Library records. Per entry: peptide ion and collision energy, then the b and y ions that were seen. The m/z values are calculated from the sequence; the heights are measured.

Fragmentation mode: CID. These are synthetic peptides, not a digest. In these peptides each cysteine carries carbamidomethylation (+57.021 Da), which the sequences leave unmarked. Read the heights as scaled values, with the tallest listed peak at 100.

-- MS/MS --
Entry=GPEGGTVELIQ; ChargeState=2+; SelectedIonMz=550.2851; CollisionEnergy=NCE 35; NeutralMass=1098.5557
质荷比,相对强度,归属
260.160,13.00,y2
284.124,2.00,b3
373.245,12.00,y3
398.167,3.00,b5
499.215,5.00,b6
502.287,20.00,y4
598.283,18.99,b7
601.356,5.00,y5
702.403,4.00,y6
727.326,16.00,b8
816.446,3.00,y8
840.410,21.00,b9
953.494,100.00,b10

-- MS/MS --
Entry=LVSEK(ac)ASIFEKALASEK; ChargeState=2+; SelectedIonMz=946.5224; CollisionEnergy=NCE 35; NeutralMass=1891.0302
质荷比,相对强度,归属
300.192,4.00,b3
363.187,7.00,y3
429.234,4.00,b4
434.225,13.00,y4
438.245,2.00,y8^2+
547.309,12.00,y5
568.322,2.00,y10^2+
573.806,4.00,b10^2+
599.340,7.00,b5
611.838,7.00,y11^2+
618.346,16.00,y6
637.853,4.00,b11^2+
647.356,7.00,y12^2+
670.377,11.00,b6
673.372,8.00,b12^2+
729.914,10.00,b13^2+
732.409,23.00,y13^2+
746.441,18.99,y7
757.409,9.00,b7
765.432,7.00,b14^2+
796.930,21.00,y14^2+
808.948,5.00,b15^2+
840.446,100.00,y15^2+
870.493,11.00,b8
873.470,15.00,b16^2+
875.483,23.00,y8
889.980,13.00,y16^2+
1017.562,5.00,b9
1022.552,54.00,y9
1135.636,14.00,y10
1146.604,7.00,b10
1222.668,64.99,y11
1274.699,6.00,b11
1293.705,54.98,y12
1345.736,12.00,b12
1458.820,16.00,b13
1463.810,9.00,y13
1529.857,10.00,b14
1592.853,6.00,y14
1616.889,4.00,b15
1679.885,6.00,y15
1745.932,6.00,b16

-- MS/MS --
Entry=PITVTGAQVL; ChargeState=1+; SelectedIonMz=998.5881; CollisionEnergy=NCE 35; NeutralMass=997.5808
质荷比,相对强度,归属
411.260,4.00,b4
512.308,9.00,b5
569.329,3.00,b6
588.335,8.00,y6
640.366,14.00,b7
687.404,3.00,y7
768.425,40.99,b8
788.451,4.00,y8
867.493,100.00,b9

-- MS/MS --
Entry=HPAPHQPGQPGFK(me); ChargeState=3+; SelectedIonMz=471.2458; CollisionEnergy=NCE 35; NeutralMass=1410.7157
质荷比,相对强度,归属
161.128,1.00,y1
235.119,8.00,b2
270.638,9.00,b5^2+
306.156,3.00,b3
334.667,99.02,b6^2+
372.706,48.00,y7^2+
383.193,2.00,b7^2+
403.209,4.00,b4
411.704,2.00,b8^2+
436.735,5.00,y8^2+
462.271,38.99,y4
505.264,4.00,y9^2+
540.268,29.00,b5
553.791,13.00,y10^2+
589.309,5.00,y11^2+
590.330,3.00,y5
626.305,2.00,b12^2+
637.836,100.00,y12^2+
647.351,5.00,y6
668.326,12.00,b6
744.404,89.99,y7
872.462,1.00,y8

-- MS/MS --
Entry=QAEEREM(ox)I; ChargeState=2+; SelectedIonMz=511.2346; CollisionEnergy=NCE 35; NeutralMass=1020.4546
质荷比,相对强度,归属
200.103,12.50,b2
279.137,57.52,y2
329.146,20.00,b3
408.180,22.50,y3
411.687,30.00,y6^2+
445.687,87.50,b7^2+
447.205,20.00,y7^2+
458.188,17.50,b4
564.281,100.00,y4
614.289,5.00,b5
693.324,64.99,y5
743.332,10.00,b6
822.366,64.99,y6
890.367,5.00,b7
893.403,5.00,y7

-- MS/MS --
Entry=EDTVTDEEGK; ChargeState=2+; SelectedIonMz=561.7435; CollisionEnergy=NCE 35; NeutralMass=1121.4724
质荷比,相对强度,归属
204.134,4.00,y2
245.077,2.00,b2
333.177,4.00,y3
346.124,3.00,b3
389.185,2.00,y7^2+
439.709,4.00,y8^2+
445.193,4.00,b4
462.219,8.00,y4
497.222,4.00,y9^2+
546.241,5.00,b5
577.246,25.00,y5
661.268,3.00,b6
678.294,100.00,y6
777.362,8.00,y7
790.310,2.00,b7
878.410,10.00,y8
919.353,1.00,b8
993.437,2.00,y9

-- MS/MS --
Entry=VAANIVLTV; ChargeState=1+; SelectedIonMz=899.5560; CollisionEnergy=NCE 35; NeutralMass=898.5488
质荷比,相对强度,归属
356.193,2.56,b4
431.286,2.56,y4
469.277,29.49,b5
544.370,1.28,y5
568.345,57.71,b6
658.413,2.56,y6
681.429,73.10,b7
729.451,3.85,y7
782.477,100.00,b8
800.488,8.97,y8

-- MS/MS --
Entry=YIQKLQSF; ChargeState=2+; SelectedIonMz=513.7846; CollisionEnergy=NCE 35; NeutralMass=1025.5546
质荷比,相对强度,归属
166.086,23.07,y1
253.118,55.37,y2
277.155,81.54,b2
375.711,6.15,y6^2+
381.177,10.77,y3
387.729,3.08,b6^2+
405.213,27.69,b3
431.245,32.30,b7^2+
432.253,29.22,y7^2+
494.261,7.69,y4
533.308,4.61,b4
622.356,30.76,y5
646.392,9.23,b5
750.414,100.00,y6
774.451,27.69,b6
861.483,6.15,b7
863.499,13.84,y7

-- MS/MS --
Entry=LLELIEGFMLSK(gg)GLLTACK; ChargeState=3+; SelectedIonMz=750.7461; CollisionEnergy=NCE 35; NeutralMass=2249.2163
质荷比,相对强度,归属
227.175,8.00,b2
307.143,2.00,y2
356.218,13.00,b3
378.181,3.00,y3
469.302,15.00,b4
479.228,14.00,y4
502.781,7.00,y8^2+
546.298,9.00,y9^2+
582.386,10.00,b5
592.312,11.00,y5
602.840,9.00,y10^2+
668.360,7.00,y11^2+
705.396,4.00,y6
711.429,11.00,b6
741.894,5.00,y12^2+
762.418,12.00,y7
768.450,2.00,b7
770.405,46.00,y13^2+
773.421,2.00,b13^2+
829.963,3.00,b14^2+
834.926,43.99,y14^2+
886.505,2.00,b15^2+
891.468,42.99,y15^2+
915.519,5.00,b8
937.029,1.00,b16^2+
948.010,30.00,y16^2+
972.547,1.00,b17^2+
1004.556,11.00,y8
1012.531,100.00,y17^2+
1046.559,4.00,b9
1052.563,1.00,b18^2+
1069.073,6.00,y18^2+
1091.588,3.00,y9
1159.643,4.00,b10
1246.675,1.00,b11

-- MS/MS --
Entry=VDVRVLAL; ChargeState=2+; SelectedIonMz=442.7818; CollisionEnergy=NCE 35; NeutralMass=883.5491
质荷比,相对强度,归属
132.102,15.00,y1
203.139,56.01,y2
215.103,12.00,b2
314.171,3.00,b3
316.223,4.00,y3
341.716,4.00,b6^2+
377.235,31.01,b7^2+
415.292,7.00,y4
470.272,7.00,b4
569.341,9.00,b5
571.393,11.00,y5
670.461,29.00,y6
682.425,100.00,b6
753.462,77.98,b7
785.488,7.00,y7

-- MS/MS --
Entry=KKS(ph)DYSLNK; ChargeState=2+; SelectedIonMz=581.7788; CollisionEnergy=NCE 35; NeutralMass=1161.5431
质荷比,相对强度,归属
231.140,3.00,y4^2+
257.197,46.00,b2
261.156,25.00,y2
270.115,6.00,b4^2+
312.671,3.00,y5^2+
351.647,1.00,b5^2+
370.185,2.00,y6^2+
374.240,12.00,y3
395.163,7.00,b6^2+
424.196,39.99,b3
451.705,18.01,b7^2+
461.272,40.99,y4
508.726,38.99,b8^2+
517.731,100.00,y8^2+
539.223,79.00,b4
624.335,52.00,y5
702.286,23.00,b5
739.362,52.00,y6
789.318,21.00,b6
902.402,28.00,b7
906.360,36.01,y7
1016.445,37.01,b8
1034.455,29.00,y8